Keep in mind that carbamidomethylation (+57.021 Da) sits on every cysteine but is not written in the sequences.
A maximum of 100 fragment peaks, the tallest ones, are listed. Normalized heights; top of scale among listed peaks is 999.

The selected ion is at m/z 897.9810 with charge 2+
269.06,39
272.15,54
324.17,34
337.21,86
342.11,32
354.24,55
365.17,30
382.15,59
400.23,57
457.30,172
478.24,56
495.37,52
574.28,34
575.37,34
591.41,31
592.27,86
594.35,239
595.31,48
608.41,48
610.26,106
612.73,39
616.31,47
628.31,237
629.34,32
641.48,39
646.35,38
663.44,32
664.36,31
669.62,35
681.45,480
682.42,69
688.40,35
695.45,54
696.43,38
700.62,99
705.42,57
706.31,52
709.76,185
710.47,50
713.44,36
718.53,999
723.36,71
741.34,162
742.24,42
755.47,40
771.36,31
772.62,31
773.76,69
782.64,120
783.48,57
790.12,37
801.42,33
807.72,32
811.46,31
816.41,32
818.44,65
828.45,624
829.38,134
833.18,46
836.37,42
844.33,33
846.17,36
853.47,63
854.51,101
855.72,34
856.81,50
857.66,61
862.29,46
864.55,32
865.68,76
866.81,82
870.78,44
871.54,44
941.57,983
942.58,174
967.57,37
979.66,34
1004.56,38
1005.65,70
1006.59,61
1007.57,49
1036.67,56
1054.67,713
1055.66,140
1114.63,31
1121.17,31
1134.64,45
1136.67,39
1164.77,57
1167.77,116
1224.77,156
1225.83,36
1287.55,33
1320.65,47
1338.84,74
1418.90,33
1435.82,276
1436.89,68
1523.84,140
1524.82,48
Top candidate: (+27.99)-TTEPNGLILFSHGKPR
Estimated confidence: favoured
Competing matches: T(+27.99)TEPNGLILFSHGKPR, outside chance
Too few site-determining ions to place the modification firmly.
Annotated peaks for the first candidate:
272.15 y2 +PR
400.23 y3 +K
594.35 y5 +HG
681.45 y6 +S
828.45 y7 +F
941.57 y8 +L
1054.67 y9 +I
1167.77 y10 +L
1224.77 y11 +G
1435.82 y13 +PN
718.53 y13(2+)
628.31 b6
741.34 b7 +L
854.51 b8 +I
967.57 b9 +L
1114.63 b10 +F
1523.84 b14
663.44 y6-H2O
811.46 y7-NH3
1036.67 y9-H2O
1418.90 y13-NH3
342.11 b3-H2O
610.26 b6-H2O
723.36 b7-H2O
836.37 b8-H2O
1320.65 b12-H2O
713.44 a7
457.30 y4 or b4
595.31 y5 13C
629.34 b6 13C
682.42 y6 13C
742.24 b7 13C
829.38 y7 13C
942.58 y8 13C
1055.66 y9 13C
1225.83 y11 13C
1436.89 y13 13C
1524.82 b14 13C

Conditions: The study covers Mus musculus and Rattus norvegicus. Sample details: material: brain membrane fraction; treatment: affinity purification with anti-NRX1-3; method: Orbitrap Elite, CID top10. The proteins had been digested by trypsin. Dissociation method: CID. Low-resolution MS/MS; allow 0.5 m/z on fragment masses.